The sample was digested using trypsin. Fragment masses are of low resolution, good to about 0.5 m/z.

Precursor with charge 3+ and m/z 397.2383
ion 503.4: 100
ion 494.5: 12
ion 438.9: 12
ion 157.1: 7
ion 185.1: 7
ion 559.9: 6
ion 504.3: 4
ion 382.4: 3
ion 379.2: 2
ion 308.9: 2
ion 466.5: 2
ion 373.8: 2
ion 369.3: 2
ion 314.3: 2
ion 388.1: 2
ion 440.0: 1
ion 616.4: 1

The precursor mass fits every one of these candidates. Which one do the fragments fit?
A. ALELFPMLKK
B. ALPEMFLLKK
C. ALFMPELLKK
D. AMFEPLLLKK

A, peptide ALELFPMLKK. Ion matches (b and y): 9 for A, 4 for B, 4 for C and 3 for D.

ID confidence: near certain, 99%
Assignments: a2 (157.1), b2 (185.1), y5²⁺ (308.9), y6²⁺ (382.4), y7²⁺ (438.9), y8-H2O²⁺ (494.5), y8²⁺ (503.4), y9²⁺ (559.9), y5 (616.4)